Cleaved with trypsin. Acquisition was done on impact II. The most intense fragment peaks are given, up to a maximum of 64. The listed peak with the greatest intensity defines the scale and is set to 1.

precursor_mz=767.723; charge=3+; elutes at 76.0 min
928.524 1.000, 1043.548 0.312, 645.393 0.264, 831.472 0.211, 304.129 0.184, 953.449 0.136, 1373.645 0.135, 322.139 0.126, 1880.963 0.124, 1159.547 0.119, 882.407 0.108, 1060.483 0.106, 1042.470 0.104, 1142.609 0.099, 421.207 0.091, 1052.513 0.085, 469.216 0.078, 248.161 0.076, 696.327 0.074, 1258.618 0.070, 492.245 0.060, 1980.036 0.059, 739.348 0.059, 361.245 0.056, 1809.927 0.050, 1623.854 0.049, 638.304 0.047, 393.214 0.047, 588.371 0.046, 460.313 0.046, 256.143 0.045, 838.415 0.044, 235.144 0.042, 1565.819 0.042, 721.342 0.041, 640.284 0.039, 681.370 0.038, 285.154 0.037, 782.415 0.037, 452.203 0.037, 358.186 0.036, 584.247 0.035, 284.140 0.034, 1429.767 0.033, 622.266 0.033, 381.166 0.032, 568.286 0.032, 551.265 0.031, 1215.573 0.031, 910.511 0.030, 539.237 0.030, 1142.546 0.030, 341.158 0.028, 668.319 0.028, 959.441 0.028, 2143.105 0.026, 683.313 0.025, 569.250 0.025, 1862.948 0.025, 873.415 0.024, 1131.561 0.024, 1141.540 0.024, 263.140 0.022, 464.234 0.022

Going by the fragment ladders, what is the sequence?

The precursor's neutral mass is 2300.147 Da, given m/z 767.723 and charge 3+.

y ladder, starting at 19.018 for water plus a proton, read from the C-terminus:
y2 248.161: +229.143 = maybe K + T; order not shown
y3 361.245: +113.084 = L/I
y4 460.313: +99.068 = V
y5 588.371: +128.058 = Q
y6 645.393: +57.022 = G
y7 831.472: +186.079 = W
y8 928.524: +97.052 = P
y9 1043.548: +115.024 = D
y10 1142.609: +99.061 = V
y? 1429.767: +287.158 = maybe M + R; order not shown
y? 1623.854: +194.087 = maybe G + H, or P + P; order not shown
y? 1809.927: +186.073 = W
y? 1880.963: +71.036 = A
y? 1980.036: +99.073 = V
y? 2143.105: +163.069 = Y
Remainder from the last y ion to MH+: 158.05 = maybe A + S, or G + T; order not shown

In the b series, reading runs from the N-terminus and begins at a proton (1.007):
b? 322.139: +321.132 = residues not identified by this step
b? 421.207: +99.068 = V
b? 492.245: +71.038 = A
b? 959.441: +467.196 = residues not identified by this step
b? 1060.483: +101.042 = T
b? 1159.547: +99.064 = V
b? 1258.618: +99.071 = V
b? 1373.645: +115.027 = D

From b 959.441, y 1429.767 and the neutral mass: 87.05 = S

So far the sequence reads [gap 158.05]YVAW[gap 194.087]STVVDPWGQVL[gap 229.143], with masses in place of the unread parts. Read L as L or I.

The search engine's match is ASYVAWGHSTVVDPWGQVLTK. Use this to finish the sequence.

The gap of 158.05 is AS, calculated 158.069.
The gap of 194.087 is GH, calculated 194.080.
The gap of 229.143 is TK, calculated 229.143.
Its calculated mass is 2300.159 Da, and the precursor gives 2300.147.

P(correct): 0.99
Marked peaks:
235.144  int YV-CO
248.161  y2
256.143  int PW-CO
263.140  int YV
284.140  int PW
285.154  int GQV
304.129  b3-H2O
322.139  b3
341.158  int PWG
361.245  y3
381.166  int WGH
393.214  a4
421.207  b4
452.203  int AWGH
460.313  y4
469.216  int PWGQ
492.245  b5
568.286  int PWGQV
588.371  y5
645.393  y6
681.370  int PWGQVL
831.472  y7
910.511  y8-H2O
928.524  y8
959.441  b9
1042.470  b10-H2O
1043.548  y9
1060.483  b10
1131.561  a11
1141.540  b11-H2O
1142.546  b11-H2O isotope
1142.609  y10
1159.547  b11
1258.618  b12
1373.645  b13
1429.767  y13
1623.854  y15
1809.927  y16
1862.948  y17-H2O
1880.963  y17
1980.036  y18
2143.105  y19